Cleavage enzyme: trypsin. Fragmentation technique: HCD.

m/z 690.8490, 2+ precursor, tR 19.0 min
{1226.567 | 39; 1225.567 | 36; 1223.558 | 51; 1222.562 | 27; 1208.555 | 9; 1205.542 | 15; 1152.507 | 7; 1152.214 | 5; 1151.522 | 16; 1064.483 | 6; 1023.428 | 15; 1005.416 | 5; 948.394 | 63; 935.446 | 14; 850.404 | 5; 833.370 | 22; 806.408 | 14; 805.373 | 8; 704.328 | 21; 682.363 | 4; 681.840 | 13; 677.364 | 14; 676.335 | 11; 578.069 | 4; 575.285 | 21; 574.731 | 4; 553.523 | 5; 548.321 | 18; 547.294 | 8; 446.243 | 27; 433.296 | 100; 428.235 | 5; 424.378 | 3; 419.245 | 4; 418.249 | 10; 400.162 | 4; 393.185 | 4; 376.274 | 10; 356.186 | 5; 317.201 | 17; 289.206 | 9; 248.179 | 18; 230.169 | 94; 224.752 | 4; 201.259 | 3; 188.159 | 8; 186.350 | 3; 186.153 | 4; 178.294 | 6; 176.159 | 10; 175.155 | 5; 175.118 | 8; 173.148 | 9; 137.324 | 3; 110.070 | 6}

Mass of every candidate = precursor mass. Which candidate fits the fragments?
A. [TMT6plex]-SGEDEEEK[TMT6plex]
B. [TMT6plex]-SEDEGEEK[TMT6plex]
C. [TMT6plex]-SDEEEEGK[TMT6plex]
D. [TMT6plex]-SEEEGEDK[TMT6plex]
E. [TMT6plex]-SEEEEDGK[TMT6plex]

E: [TMT6plex]-SEEEEDGK[TMT6plex]. b and y ions matched to peaks: 4 for A, 6 for B, 6 for C, 10 for D and 14 for E.

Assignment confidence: very high
Ion assignments: y(2) = 433.296; intact tag = 230.169; b(6) = 948.394; b(2) = 446.243; b(5) = 833.370; b(4) = 704.328; b(3) = 575.285; y(3) = 548.321; b(1) = 317.201; y(4) = 677.364; y(5) = 806.408; y(6) = 935.446; precursor-H2O^2+ = 681.840; a(4) = 676.335; a(2) = 418.249; y(1) = 376.274; a(1) = 289.206; a(5) = 805.373; a(3) = 547.294; y(7) = 1064.483; b(7) = 1005.416; b(2)-H2O = 428.235